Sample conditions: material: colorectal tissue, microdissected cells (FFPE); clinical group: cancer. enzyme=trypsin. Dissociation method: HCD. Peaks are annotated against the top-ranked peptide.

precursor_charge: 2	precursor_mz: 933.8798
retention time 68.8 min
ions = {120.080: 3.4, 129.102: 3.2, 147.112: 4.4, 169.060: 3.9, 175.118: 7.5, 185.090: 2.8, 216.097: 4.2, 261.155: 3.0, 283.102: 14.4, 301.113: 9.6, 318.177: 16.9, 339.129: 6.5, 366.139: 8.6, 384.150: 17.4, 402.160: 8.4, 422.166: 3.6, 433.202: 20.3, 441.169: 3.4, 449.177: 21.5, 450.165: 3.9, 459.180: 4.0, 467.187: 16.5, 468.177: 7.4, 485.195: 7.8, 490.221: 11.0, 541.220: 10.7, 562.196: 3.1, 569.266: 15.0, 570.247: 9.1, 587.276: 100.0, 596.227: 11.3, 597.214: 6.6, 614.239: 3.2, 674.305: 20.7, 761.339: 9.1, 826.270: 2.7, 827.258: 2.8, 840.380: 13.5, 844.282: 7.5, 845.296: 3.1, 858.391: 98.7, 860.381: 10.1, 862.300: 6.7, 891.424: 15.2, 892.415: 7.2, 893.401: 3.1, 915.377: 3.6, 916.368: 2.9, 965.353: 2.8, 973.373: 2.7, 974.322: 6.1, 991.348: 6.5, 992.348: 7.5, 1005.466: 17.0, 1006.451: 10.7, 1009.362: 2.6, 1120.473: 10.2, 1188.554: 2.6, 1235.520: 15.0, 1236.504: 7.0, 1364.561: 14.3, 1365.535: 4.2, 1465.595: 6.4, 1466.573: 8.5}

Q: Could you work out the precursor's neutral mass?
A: Result 1865.745 Da; calc: (m/z − 1.00728) × 2.

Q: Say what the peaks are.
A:
* 147.112 = y1
* 261.155 = y2
* 318.177 = y3
* 433.202 = y4
* 490.221 = y5
* 587.276 = y6
* 674.305 = y7
* 761.339 = y8
* 858.391 = y9
* 1005.466 = y10
* 1120.473 = y11
* 1235.520 = y12
* 1364.561 = y13
* 1465.595 = y14
* 301.113 = b3
* 402.160 = b4
* 862.300 = b8
* 1009.362 = b9
* 129.102 = y1-H2O
* 570.247 = y6-NH3
* 840.380 = y9-H2O
* 169.060 = b2-H2O
* 283.102 = b3-H2O
* 384.150 = b4-H2O
* 485.195 = b5-H2O
* 614.239 = b6-H2O
* 844.282 = b8-H2O
* 991.348 = b9-H2O
* 992.348 = b9-NH3
* 185.090 = internal PS
* 216.097 = internal NT
* 441.169 = internal PGN[Deamidated]GN
* 541.220 = internal PSSPGN[Deamidated]
* 120.080 = immonium F

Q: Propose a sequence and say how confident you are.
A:
1. EGNTTEDDFPSSPGN[Deamidated]GNK (99%)

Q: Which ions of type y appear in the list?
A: y1, y2, y3, y4, y5, y6, y7, y8, y9, y10, y11, y12, y13 and y14.

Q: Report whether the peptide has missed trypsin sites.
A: Zero missed sites.

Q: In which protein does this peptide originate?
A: Pre-mRNA-splicing regulator WTAP (WTAP, Q15007), residues 295 to 312.